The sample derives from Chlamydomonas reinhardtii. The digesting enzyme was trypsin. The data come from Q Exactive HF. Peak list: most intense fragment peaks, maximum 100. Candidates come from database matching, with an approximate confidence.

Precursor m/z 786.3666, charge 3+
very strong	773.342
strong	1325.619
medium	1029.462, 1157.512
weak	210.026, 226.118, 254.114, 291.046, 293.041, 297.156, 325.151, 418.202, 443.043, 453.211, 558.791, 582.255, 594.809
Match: [Gln->pyro-Glu]-QAAAQEAHGGKPAGAGAQPEEEGGR
Estimated confidence: 0.90
Theoretical neutral mass: 2356.0792 Da | Precursor mass error: -0.5 ppm | Cleavages seen: 9 of 24 | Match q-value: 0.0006 | Taxon: Chlamydomonas reinhardtii
Labelled peaks:
a3	226.12
b3	254.11
a4	297.16
b4	325.15
y4	418.20
b5	453.21
b6	582.26
y7	773.34
y10	1029.46
y12	1157.51
y14	1325.62